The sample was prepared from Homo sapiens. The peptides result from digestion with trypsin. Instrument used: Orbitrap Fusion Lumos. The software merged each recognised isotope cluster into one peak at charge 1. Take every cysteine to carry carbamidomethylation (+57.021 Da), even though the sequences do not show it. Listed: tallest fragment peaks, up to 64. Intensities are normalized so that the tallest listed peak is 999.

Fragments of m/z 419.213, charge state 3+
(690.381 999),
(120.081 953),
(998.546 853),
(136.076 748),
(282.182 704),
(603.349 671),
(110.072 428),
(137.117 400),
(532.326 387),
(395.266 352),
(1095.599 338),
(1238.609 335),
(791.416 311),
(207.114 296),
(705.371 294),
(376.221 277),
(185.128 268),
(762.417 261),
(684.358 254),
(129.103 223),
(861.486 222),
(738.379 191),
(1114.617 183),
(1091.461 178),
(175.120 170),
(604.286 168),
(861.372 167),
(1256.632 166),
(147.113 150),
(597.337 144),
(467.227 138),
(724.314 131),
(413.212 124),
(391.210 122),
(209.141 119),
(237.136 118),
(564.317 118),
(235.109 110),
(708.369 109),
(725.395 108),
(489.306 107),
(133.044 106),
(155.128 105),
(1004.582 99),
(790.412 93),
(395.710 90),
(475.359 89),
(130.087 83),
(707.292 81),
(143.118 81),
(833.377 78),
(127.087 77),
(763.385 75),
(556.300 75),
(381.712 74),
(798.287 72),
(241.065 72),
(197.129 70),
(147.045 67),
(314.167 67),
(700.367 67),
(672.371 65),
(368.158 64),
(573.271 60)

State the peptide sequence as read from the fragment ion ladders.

Neutral precursor mass: 1254.617 Da, from m/z 419.213 at charge 3+.

We read the y series from the C-terminus, starting from water plus a proton (19.018):
y1 185.128: +166.110 = R(+10.01)
y2 282.182: +97.054 = P
y3 395.266: +113.084 = L/I
y4 532.326: +137.060 = H
y6 762.417: +230.091 = a gap that fits E + T, or M + V (order open)
y7 861.486: +99.069 = V
y8 998.546: +137.060 = H
y9 1095.599: +97.053 = P
Last y -> MH+ (whole peptide): 160.03 = C(+57.02)

b series, reading in from the N-terminus, initial value a proton (1.007):
b? 724.314: +723.307 = a gap (residues unknown)
b? 861.372: +137.058 = H
Taking water and the last b ion from MH+ leaves 376.24 = a gap (residues unknown)

That gives CPHV<230.091>HLPR(+10.01); these steps do not settle the rest. L = Leu or Ile.

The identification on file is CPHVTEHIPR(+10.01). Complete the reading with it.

Gap 230.091 -> TE (230.090)
Its calculated mass is 1254.617 Da, and the precursor gives 1254.617.

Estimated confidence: secure
Matched peaks:
y8: 998.546
y2: 282.182
H immonium: 110.072
y4: 532.326
y3: 395.266
y9: 1095.599
y1: 185.128
y6: 762.417
y7: 861.486
b7: 861.372
int HVTE: 467.227
b6: 724.314
p-H2O^3+: 413.212
a1: 133.044
a7: 833.377
y6^2+: 381.712
int TEH: 368.158